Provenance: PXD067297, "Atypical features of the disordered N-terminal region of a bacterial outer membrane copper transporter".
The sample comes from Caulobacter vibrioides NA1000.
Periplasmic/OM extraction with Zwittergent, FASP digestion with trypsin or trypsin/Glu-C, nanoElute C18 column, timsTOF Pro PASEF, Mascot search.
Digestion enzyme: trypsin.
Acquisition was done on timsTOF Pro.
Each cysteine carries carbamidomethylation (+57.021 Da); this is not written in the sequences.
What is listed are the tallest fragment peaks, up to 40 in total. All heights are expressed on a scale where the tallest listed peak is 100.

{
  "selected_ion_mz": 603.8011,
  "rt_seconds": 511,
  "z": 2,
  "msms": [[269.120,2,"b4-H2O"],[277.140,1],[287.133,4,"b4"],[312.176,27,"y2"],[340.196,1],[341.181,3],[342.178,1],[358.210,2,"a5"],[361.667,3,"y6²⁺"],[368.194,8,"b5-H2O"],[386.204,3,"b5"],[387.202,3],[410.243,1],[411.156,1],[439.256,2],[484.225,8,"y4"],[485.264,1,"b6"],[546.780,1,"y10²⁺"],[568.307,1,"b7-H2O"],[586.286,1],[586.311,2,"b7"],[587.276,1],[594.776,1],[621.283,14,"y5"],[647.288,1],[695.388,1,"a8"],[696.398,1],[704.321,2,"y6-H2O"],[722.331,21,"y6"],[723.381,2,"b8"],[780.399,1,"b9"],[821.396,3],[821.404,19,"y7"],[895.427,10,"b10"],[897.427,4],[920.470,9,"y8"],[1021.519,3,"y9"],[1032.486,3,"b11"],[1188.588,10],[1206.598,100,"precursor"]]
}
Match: GGATVVTHGDHR
Match probability: 99%
Next best: none
Modified residues: none | Formula: C49H79N19O17 | Calculated monoisotopic mass: 1205.5901 Da | Precursor error: -2.1 ppm | Share of listed intensity explained: 87% | Cleavages seen: 10 of 11 | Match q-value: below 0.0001 | Protein match: 3-phosphoshikimate 1-carboxyvinyltransferase (aroA, B8H6A8) | Taxon: Caulobacter vibrioides | Precursor neutral mass: 1205.588 Da